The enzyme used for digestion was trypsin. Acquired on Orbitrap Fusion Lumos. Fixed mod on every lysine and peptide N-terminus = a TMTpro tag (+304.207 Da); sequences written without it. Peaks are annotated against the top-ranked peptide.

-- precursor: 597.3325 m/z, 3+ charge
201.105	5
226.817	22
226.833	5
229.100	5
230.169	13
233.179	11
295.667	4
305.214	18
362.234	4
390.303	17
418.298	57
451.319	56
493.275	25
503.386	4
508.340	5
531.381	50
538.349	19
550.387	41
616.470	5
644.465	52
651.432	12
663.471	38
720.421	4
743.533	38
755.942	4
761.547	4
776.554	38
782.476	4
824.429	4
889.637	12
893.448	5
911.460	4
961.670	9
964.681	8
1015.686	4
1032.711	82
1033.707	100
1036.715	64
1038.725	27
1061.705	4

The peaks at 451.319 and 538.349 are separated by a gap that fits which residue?
Here the gap is 87.030, a match for serine (S) with its residue mass of 87.032.

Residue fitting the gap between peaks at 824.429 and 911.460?
The gap is 87.031, which matches serine (S), residue mass 87.032.

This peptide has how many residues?
Length: 11 residues.

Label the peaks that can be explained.
451.319 is y1 | 493.275 is b2 | 538.349 is y2 | 305.214 is cleaved tag | 651.432 is y3 | 893.448 is b6-H2O | 782.476 is y4 | 824.429 is b5 | 362.234 is b1 | 911.460 is b6

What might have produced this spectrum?
GMPFSSPMLSK
Assignment confidence: very high, 99%